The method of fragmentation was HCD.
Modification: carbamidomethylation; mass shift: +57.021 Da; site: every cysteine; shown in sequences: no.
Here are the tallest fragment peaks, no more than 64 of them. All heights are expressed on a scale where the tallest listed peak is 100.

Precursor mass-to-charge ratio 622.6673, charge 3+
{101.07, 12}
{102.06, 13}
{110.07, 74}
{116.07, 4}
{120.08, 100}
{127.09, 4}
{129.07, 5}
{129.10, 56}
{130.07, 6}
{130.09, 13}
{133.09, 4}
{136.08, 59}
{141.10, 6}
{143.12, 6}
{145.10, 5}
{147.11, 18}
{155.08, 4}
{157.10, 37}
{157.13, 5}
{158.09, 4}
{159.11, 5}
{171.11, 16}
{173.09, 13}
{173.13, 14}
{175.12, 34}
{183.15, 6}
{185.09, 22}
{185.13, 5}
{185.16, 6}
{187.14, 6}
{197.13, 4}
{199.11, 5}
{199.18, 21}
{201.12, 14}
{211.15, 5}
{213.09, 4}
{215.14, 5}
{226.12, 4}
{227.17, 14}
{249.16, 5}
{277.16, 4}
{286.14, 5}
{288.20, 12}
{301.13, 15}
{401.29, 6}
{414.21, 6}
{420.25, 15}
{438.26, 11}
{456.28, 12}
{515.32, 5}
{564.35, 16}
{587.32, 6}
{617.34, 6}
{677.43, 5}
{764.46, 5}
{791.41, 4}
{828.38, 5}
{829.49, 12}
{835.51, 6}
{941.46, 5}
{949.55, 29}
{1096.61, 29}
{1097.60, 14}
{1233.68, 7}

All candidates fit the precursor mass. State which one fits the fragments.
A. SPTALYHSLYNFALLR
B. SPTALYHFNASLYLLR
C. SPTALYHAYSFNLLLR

Selected: B, SPTALYHFNASLYLLR.

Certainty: confident
Marked peaks: 110.07 (imm. H), 120.08 (imm. F), 136.08 (imm. Y), 145.10 (int. TA-CO), 155.08 (int. TA-H2O), 157.10 (a2), 157.13 (int. AL-CO), 158.09 (y1-NH3), 171.11 (int. PT-CO), 173.09 (int. TA), 173.13 (int. SL-CO), 175.12 (y1), 185.09 (b2), 185.13 (int. AL), 199.11 (int. PT), 199.18 (int. LL-CO), 201.12 (int. SL), 227.17 (int. LL), 249.16 (int. LY-CO), 277.16 (int. LY), 286.14 (b3), 288.20 (y2), 301.13 (int. YH), 401.29 (y3), 414.21 (int. LYH), 564.35 (y4), 617.34 (y10^2+), 677.43 (y5), 764.46 (y6), 835.51 (y7), 949.55 (y8), 1096.61 (y9), 1233.68 (y10)